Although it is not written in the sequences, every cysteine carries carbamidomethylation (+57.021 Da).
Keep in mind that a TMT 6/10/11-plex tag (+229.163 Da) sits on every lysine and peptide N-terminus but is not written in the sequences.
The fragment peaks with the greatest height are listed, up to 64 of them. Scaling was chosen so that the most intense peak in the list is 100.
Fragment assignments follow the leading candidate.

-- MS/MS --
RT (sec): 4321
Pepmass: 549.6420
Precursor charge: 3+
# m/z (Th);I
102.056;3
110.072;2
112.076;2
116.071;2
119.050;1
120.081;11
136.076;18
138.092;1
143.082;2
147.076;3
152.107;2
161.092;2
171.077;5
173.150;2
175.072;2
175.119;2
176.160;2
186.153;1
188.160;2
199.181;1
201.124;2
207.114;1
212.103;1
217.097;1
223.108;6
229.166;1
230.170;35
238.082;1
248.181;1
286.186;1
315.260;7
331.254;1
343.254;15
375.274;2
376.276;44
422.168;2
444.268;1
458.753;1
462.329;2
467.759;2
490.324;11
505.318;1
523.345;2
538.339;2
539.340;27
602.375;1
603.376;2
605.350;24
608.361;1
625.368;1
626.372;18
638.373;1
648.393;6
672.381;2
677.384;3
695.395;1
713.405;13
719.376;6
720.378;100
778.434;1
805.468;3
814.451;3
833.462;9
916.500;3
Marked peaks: F immonium = 120.081 | Y immonium = 136.076 | SS-CO internal = 147.076 | SS internal = 175.072 | whole tag = 230.170 | a1+ = 315.260 | b1+ = 343.254 | y1+ = 376.276 | a2+ = 462.329 | b2+ = 490.324 | y2+ = 539.340 | b3+ = 605.350 | y3-H2O+ = 608.361 | y3+ = 626.372 | y4-H2O+ = 695.395 | y4+ = 713.405 | b4+ = 720.378 | a5+ = 805.468 | y5+ = 814.451 | b5+ = 833.462 | b6-H2O+ = 916.500
Putative IDs:
- LFDDLTSSYK (confidence 99%)
PTMs: only the fixed ones
Elemental formula: C70[13C]8H121N13[15N]2O23
Theoretical neutral mass: 1645.8969 Da
Bond coverage: 9 of 9
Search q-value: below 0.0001
Protein: Serine/threonine-protein phosphatase 2A 56 kDa regulatory subunit alpha isoform (Ppp2r5a, Q6PD03)
Species: Mus musculus
Stretches of unproven order: none

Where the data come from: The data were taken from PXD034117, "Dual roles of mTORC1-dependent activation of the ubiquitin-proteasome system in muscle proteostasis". The sample was sourced from Mus musculus. Experimental condition: material: skeletal muscle. The digesting enzyme was trypsin. Acquisition was done on Q Exactive HF.